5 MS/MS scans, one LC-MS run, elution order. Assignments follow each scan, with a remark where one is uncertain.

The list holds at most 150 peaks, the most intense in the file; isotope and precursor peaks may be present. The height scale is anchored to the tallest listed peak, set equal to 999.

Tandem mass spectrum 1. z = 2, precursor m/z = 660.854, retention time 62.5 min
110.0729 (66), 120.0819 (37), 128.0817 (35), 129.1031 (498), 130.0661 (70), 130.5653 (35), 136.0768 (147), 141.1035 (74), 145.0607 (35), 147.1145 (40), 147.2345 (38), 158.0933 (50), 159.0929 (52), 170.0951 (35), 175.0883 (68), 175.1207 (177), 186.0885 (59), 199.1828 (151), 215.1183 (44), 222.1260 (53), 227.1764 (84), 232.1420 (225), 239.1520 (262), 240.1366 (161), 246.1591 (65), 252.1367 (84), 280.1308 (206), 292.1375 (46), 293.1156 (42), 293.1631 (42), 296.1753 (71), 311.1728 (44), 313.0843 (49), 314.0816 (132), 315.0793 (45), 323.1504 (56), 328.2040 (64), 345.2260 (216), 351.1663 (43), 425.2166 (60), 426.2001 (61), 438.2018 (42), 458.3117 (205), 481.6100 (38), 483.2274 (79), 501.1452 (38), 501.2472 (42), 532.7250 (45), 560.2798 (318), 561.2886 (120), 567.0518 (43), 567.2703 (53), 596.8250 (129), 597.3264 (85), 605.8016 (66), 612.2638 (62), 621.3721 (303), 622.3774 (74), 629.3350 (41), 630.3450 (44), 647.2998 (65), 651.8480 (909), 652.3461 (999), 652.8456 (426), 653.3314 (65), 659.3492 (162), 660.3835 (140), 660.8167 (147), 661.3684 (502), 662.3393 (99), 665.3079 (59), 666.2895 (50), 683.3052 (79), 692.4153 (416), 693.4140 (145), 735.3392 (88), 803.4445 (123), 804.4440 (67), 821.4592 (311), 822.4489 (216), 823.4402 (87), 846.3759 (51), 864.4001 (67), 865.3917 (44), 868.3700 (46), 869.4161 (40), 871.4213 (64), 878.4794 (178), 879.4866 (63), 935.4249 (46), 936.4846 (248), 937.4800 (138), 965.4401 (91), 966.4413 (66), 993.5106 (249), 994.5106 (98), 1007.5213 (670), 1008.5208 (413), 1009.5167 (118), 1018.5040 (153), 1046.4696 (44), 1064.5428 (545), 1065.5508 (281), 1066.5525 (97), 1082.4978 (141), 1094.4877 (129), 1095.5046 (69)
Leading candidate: QKADE[Carbamidomethyl]AYLIGR (prob. 60%); or QKAD[Carbamidomethyl]EAYLIGR (prob. 15%); or another sequence or form (prob. 25%)
Annotation (first sequence): [(136.08, "immonium Y"), (158.09, "y1-NH3"), (175.12, "y1"), (199.18, "int. LI-CO"), (215.12, "y2-NH3"), (227.18, "int. LI"), (232.14, "y2"), (239.15, "b2-H2O"), (240.14, "b2-NH3"), (311.17, "b3-NH3"), (328.20, "b3"), (345.23, "y3"), (425.22, "b4-H2O"), (426.20, "b4-NH3"), (458.31, "y4"), (596.83, "y10^2"), (597.33, "y10^2 isotope"), (612.26, "b5-NH3"), (621.37, "y5"), (622.38, "y5 isotope"), (651.85, "prec-H2O^2"), (652.35, "prec-NH3^2"), (652.85, "prec-NH3^2 isotope"), (683.31, "b6-NH3"), (692.42, "y6"), (693.41, "y6 isotope"), (846.38, "b7-NH3"), (878.48, "y7"), (879.49, "y7 isotope"), (993.51, "y8"), (994.51, "y8 isotope"), (1064.54, "y9"), (1065.55, "y9 isotope"), (1066.55, "y9 2nd isotope")]

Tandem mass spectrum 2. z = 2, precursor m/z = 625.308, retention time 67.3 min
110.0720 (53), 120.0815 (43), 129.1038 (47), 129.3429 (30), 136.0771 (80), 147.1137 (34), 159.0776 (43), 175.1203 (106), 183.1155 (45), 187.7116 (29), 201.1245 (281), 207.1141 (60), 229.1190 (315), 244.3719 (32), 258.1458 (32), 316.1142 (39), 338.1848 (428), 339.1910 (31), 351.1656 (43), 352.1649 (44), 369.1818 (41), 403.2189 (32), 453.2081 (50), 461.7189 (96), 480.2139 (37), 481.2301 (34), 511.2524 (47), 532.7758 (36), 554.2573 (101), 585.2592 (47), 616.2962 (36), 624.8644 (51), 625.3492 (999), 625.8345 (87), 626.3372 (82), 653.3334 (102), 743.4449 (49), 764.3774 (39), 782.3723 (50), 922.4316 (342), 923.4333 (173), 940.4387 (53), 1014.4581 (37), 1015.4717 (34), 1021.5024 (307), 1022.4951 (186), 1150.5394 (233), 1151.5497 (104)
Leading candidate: VEVGT[Dehydrated]EVTDYR (prob. 85%); or another sequence or form (prob. 15%)
Mods: dehydration on T5
Formula: C54H84N14O20
Matched intensity: 55%
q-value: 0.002
From protein: Acetyl-CoA carboxylase 1 (ACACA, Q13085)
Annotation: [(136.08, "immonium Y"), (175.12, "y1"), (201.12, "a2"), (229.12, "b2"), (338.18, "y2"), (339.19, "y2 isotope"), (369.18, "int. EVGT[Dehydrated]"), (453.21, "y3"), (461.72, "y8^2"), (511.25, "y9^2"), (554.26, "y4"), (616.30, "prec-H2O^2"), (653.33, "y5"), (782.37, "y6"), (922.43, "y8"), (923.43, "y8 isotope"), (1021.50, "y9"), (1150.54, "y10"), (1151.55, "y10 isotope")]

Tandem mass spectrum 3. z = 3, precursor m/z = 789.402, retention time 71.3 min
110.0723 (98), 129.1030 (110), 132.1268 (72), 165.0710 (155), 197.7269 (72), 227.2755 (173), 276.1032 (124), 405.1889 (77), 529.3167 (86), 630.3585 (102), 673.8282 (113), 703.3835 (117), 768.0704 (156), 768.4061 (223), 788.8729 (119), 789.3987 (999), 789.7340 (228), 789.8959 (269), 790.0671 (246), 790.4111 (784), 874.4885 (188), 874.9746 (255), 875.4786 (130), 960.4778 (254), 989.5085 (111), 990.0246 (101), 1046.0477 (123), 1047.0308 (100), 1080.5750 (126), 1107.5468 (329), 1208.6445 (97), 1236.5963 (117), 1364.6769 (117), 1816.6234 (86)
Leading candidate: M[Oxidation]QLDNPSKVQ[Deamidated]QAELHTGSLPR (prob. 50%); or M[Oxidation]QLDN[Deamidated]PSKVQQAELHTGSLPR (prob. 30%); or another sequence or form (prob. 20%)
Annotation (first sequence): [(110.07, "immonium H"), (276.10, "b2"), (529.32, "y5"), (630.36, "y6"), (768.07, "prec-CH4SO^3"), (768.41, "prec-CH4SO^3 isotope"), (789.40, "prec^3"), (789.73, "prec^3 isotope"), (790.07, "prec^3 2nd isotope"), (874.97, "y16^2"), (875.48, "y16^2 isotope"), (989.51, "y18^2"), (1046.05, "y19^2"), (1080.58, "y10"), (1208.64, "y11")]

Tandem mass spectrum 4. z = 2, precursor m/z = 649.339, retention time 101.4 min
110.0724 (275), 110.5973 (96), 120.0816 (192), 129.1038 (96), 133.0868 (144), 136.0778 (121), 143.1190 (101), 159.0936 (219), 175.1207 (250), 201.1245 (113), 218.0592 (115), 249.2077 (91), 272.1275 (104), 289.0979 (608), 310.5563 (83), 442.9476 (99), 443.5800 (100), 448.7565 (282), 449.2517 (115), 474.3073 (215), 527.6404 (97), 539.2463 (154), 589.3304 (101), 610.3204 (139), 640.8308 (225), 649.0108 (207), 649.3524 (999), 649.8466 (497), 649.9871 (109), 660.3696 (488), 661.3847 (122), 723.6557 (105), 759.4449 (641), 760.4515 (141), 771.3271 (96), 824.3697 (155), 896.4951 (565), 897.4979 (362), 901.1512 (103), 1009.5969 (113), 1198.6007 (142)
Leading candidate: C[Carbamidomethyl]GALHVADVSLR (prob. 99%)
Mods: carbamidomethylation on C1
Formula: C54H92N18O17S
Matched intensity: 53%
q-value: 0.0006
From protein: Acetyl-CoA carboxylase 1 (ACACA, Q13085)
Annotation: [(110.07, "immonium H"), (175.12, "y1"), (201.12, "int. SL"), (218.06, "b2"), (289.10, "b3"), (448.76, "y8^2"), (474.31, "y4"), (539.25, "b5"), (589.33, "y5"), (640.83, "prec-NH3^2"), (660.37, "y6"), (759.44, "y7"), (760.45, "y7 isotope"), (824.37, "b8"), (896.50, "y8"), (897.50, "y8 isotope"), (1009.60, "y9")]

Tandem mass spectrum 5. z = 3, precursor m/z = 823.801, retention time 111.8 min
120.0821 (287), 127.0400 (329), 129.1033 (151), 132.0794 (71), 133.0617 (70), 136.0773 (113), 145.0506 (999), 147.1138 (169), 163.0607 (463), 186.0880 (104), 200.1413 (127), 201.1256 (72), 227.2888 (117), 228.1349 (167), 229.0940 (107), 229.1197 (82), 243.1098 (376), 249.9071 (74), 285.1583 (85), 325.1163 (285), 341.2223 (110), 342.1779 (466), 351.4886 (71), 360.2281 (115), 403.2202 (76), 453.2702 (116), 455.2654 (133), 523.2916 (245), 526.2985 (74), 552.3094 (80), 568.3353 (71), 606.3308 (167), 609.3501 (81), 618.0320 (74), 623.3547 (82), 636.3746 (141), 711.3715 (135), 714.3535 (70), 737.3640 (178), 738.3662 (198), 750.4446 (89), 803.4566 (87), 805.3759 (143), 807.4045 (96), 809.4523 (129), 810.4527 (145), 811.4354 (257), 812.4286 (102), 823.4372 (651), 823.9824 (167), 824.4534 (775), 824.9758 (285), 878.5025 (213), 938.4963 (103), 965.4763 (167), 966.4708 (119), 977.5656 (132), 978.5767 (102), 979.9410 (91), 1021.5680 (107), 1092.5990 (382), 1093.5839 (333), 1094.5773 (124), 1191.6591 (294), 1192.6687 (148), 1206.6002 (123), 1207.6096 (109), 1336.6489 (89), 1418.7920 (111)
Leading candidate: [Carbamidomethyl]-GQVLPADSLLNLVDVELIYGGVK (prob. 70%); or another sequence or form (prob. 30%)
Annotation: [(129.10, "y1-H2O"), (136.08, "immonium Y"), (147.11, "y1"), (243.11, "b2"), (341.22, "int. QVL"), (342.18, "b3"), (360.23, "y4"), (455.27, "b4"), (523.29, "y5"), (552.31, "b5"), (606.33, "b6-NH3"), (623.35, "b6"), (636.37, "y6"), (807.40, "b8-H2O"), (878.50, "y8"), (938.50, "b9"), (977.57, "y9"), (978.58, "y9 isotope"), (1092.60, "y10"), (1191.66, "y11"), (1192.67, "y11 isotope"), (1418.79, "y13")]

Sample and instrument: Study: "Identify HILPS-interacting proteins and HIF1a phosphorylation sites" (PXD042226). Species: Homo sapiens. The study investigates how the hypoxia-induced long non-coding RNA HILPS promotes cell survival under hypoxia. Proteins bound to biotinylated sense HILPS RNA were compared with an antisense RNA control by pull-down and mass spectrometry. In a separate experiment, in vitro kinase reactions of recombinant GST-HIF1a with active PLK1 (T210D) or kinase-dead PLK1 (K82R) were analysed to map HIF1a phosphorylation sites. Recorded for this sample: material: RNA pull-down eluate; treatment: bait: biotinylated antisense HILPS RNA (control). The protease used was trypsin. Recorded with HCD fragmentation (instrument: Q Exactive).